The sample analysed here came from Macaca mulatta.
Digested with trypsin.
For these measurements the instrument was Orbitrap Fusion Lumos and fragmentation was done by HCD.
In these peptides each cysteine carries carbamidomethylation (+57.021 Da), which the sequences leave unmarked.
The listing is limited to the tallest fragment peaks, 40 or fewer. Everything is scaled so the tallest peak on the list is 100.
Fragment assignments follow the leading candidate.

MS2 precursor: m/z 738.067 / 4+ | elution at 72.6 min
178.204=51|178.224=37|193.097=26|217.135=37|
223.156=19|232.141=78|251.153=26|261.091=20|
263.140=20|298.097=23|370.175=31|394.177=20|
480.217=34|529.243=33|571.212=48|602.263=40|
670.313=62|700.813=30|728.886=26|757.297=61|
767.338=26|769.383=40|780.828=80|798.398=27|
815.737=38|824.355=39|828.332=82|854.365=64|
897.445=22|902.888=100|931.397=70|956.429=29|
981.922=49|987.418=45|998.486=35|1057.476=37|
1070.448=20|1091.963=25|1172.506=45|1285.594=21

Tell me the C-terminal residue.
The residue is arginine (R).

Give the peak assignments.
232.141	y2
757.297	y6
828.332	y7
956.429	y8
1057.476	y9
529.243	y9 2+
1172.506	y10
1285.594	y11
700.813	y12 2+
780.828	y13 2+
854.365	y14 2+
902.888	y15 2+
602.263	y15 3+
931.397	y16 2+
981.922	y17 2+
1091.963	y19 2+
571.212	b4
767.338	b6
824.355	b7
987.418	b8
1070.448	b9-H2O
298.097	int. CH

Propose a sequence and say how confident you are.
LCHCPVGYTGPFCDLDTKASCYDGR, confident

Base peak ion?
The peak at m/z 902.888 is y15 2+: the last 15 residues (PFCDLDTKASCYDGR), charge 2+.